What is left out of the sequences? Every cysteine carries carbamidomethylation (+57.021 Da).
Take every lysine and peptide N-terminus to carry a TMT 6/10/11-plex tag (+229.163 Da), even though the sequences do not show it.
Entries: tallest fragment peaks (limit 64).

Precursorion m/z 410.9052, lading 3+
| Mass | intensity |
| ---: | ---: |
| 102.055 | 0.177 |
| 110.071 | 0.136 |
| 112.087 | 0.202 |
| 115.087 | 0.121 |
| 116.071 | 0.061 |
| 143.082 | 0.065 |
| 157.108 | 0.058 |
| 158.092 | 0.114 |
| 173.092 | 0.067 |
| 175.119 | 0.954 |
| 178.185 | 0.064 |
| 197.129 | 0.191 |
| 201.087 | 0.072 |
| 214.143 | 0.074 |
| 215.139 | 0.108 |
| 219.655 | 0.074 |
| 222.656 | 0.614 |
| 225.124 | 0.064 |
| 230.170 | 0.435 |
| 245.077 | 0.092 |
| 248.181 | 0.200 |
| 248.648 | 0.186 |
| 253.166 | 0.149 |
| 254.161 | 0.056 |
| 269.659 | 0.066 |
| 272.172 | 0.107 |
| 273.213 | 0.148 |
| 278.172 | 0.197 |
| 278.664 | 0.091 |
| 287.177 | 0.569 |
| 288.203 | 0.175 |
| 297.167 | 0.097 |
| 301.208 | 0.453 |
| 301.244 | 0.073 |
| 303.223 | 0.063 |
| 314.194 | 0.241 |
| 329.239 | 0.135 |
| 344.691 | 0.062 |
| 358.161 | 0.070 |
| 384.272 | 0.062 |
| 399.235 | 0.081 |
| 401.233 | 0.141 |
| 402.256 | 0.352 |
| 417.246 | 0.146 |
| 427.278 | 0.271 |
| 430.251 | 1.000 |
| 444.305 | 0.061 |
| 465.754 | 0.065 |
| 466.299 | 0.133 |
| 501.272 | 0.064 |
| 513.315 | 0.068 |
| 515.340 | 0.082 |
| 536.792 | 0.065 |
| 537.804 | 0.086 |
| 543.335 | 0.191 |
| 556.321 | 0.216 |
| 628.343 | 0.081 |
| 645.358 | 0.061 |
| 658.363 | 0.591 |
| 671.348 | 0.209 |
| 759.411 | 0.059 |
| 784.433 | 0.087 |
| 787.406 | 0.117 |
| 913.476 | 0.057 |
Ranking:
1. AELDELRR: 0.99
PTMs: only the fixed ones | Error: +0.6 ppm | Share of listed intensity explained: 72% | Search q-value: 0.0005 | Organism: Homo sapiens | Observed mass: 1229.694 Da | Order not shown by the fragments: L6-R7
Peaks accounted for: y1 175.119; y3 444.305; y3(2+) 222.656; y4(2+) 287.177; y5(2+) 344.691; y6(2+) 401.233; y7(2+) 465.754; b1 301.208; b2 430.251; b3 543.335; b4 658.363; b5 787.406; y1-18 157.108; y1-17 158.092; y2-17 314.194; y3-17 427.278; y3-17(2+) 214.143; y4-17 556.321; y4-18(2+) 278.172; y4-17(2+) 278.664; y5-17 671.348; y6-17 784.433; y7-17 913.476; a1 273.213; a2 402.256; a3 515.340; a5 759.411; internal-DE 245.077; internal-ELD 358.161; internal-ELR 399.235; immonium E 102.055; immonium R-17 112.087; cleaved tag 230.170

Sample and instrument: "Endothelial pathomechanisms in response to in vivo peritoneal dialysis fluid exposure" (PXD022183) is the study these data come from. Taxonomy: Homo sapiens. Protein digestion was performed with trypsin. Peptides were fragmented with HCD and the spectra were recorded on Q Exactive.